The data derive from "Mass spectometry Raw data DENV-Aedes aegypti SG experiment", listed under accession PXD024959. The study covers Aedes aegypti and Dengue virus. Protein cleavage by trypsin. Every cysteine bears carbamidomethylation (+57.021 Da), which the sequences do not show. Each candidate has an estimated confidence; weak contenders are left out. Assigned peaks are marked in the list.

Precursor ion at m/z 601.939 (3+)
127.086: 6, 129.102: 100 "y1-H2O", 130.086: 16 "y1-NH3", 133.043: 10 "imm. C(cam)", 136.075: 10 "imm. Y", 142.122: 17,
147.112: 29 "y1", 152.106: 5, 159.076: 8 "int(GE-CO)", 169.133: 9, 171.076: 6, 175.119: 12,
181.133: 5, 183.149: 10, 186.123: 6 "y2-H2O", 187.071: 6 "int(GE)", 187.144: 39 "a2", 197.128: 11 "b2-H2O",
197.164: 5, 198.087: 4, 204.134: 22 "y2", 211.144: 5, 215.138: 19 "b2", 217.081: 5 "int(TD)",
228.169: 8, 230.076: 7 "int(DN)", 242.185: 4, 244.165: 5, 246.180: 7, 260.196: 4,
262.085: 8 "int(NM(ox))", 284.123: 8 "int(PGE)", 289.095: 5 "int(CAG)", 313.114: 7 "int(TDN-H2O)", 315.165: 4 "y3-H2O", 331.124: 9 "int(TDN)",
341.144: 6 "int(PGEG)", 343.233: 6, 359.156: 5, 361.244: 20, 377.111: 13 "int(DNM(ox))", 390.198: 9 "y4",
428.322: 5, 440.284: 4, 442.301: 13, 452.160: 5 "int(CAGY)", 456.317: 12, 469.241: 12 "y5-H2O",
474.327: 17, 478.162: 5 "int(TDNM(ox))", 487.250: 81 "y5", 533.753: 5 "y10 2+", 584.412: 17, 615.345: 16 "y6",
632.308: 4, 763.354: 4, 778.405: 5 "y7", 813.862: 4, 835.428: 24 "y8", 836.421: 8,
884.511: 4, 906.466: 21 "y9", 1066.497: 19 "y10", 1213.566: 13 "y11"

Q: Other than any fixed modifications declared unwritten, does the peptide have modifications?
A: Yes. What should be reported: oxidation on M5.

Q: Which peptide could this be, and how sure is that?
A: ITDNM(ox)FCAGYKPGEGK (confident, 99%)

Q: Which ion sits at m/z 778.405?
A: m/z 778.405 is identified as y7, representing the last 7 residues (YKPGEGK), charge 1+.

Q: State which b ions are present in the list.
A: b2.

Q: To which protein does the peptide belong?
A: Prothrombin (F2, P00735, Bos taurus), residues 547 to 562.

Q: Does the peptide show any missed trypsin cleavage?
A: Missed cleavages: none.